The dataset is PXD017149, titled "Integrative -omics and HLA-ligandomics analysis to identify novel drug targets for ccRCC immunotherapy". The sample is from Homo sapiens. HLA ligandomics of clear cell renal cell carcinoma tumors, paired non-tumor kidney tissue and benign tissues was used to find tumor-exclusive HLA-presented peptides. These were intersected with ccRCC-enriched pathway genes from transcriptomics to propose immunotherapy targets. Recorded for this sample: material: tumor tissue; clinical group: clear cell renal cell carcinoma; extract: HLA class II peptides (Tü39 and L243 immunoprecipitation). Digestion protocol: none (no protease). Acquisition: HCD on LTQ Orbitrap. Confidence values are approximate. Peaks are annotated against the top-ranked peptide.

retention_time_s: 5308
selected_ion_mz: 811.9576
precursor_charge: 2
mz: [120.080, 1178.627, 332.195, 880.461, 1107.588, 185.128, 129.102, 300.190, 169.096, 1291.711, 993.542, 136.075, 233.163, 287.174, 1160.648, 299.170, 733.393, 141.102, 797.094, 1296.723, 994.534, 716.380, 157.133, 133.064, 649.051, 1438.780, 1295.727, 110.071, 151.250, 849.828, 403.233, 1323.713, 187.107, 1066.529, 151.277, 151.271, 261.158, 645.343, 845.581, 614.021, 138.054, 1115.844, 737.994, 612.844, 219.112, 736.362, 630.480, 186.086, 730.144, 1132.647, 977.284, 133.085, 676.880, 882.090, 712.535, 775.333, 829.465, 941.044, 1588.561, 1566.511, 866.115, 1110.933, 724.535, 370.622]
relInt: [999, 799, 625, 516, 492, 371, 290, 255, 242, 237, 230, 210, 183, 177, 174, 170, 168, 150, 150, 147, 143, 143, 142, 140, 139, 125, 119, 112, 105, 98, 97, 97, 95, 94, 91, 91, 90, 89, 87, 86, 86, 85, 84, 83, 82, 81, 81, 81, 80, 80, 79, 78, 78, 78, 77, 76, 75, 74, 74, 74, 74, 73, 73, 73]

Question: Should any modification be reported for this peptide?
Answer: Nope.

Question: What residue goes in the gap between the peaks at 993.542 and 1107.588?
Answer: Delta = 114.046; match: asparagine (N) (residue mass 114.043).

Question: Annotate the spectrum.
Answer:
300.190  y(3) +PAL
733.393  y(6) +NRY
880.461  y(7) +F
993.542  y(8) +L
1107.588  y(9) +N
1178.627  y(10) +A
1291.711  y(11) +I
1438.780  y(12) +F
185.128  b(2) +LA
332.195  b(3) +F
1160.648  b(10)
1323.713  b(11) +Y
157.133  a(2)
1295.727  a(11)
141.102  PA-CO internal
169.096  PA internal
186.086  AN internal
219.112  AF internal
233.163  FI-CO internal
261.158  FI internal
299.170  IAN internal
403.233  AFIA internal
120.080  immonium F
136.075  immonium Y
1296.723  a(11) 13C

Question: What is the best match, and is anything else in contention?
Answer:
1) LAFIANLFNRYPAL [very high, 99%]

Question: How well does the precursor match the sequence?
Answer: Calculated m/z: 811.9563; error: +1.6 ppm.

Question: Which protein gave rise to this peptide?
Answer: Plastin-2 (LCP1, P13796), residues 364 to 377.

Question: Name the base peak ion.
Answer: The ion at m/z 120.080 is immonium F, corresponding to the immonium ion of phenylalanine.